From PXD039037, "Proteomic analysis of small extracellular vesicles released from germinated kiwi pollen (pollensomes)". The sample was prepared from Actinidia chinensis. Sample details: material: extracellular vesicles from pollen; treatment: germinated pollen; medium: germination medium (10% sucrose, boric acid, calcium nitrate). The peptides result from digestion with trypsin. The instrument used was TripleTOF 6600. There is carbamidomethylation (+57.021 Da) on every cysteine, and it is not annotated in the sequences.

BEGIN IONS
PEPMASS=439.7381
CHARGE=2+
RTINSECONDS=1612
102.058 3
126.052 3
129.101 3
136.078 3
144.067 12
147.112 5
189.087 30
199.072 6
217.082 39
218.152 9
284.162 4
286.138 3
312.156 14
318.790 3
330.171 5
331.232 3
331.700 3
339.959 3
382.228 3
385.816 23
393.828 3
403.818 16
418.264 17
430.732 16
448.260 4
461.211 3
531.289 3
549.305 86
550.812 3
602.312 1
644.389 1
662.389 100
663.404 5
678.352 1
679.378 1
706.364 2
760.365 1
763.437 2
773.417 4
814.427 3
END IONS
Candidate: DTLMSIAK
Confidence: 99%
Mods: none
Chemical formula: C37H67N9O13S
Calculated mass: 877.4579 Da
Share of listed intensity explained: 77%
Bond coverage: 7 of 7
Precursor neutral mass: 877.462 Da
Order not fixed by the main ion series: none
Marked peaks: 129.101 (y1-H2O), 147.112 (y1), 189.087 (a2), 199.072 (b2-H2O), 217.082 (b2), 218.152 (y2), 312.156 (b3-H2O), 330.171 (b3), 331.232 (y3), 331.700 (y6²⁺), 382.228 (y7²⁺), 418.264 (y4), 430.732 (parent-H2O²⁺), 461.211 (b4), 531.289 (y5-H2O), 549.305 (y5), 644.389 (y6-H2O), 662.389 (y6), 763.437 (y7)